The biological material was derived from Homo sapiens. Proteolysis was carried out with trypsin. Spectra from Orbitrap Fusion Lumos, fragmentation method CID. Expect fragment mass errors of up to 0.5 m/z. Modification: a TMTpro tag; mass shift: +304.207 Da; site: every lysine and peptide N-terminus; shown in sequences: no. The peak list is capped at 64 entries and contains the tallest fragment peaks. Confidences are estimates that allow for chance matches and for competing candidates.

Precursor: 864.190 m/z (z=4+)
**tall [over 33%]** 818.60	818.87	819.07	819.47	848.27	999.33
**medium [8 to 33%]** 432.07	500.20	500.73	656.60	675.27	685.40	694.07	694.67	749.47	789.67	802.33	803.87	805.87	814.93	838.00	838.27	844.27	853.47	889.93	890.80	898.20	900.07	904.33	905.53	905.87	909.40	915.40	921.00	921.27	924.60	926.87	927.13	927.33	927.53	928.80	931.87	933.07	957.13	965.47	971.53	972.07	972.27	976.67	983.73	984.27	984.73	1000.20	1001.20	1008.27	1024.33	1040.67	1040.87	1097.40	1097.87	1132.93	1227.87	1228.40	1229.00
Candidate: FNKDQQSAFYEILNM(+15.99)PNLNEEQR with an M+1 precursor
Probability correct: 25%
Annotated peaks: y3 432.07, y5 675.27, b6^2 685.40, b9^2 838.00, y14^2 889.93, b11^2 984.27, y8 or y16^2 999.33, b12^2 1040.87, b15^2 or y20^2 1227.87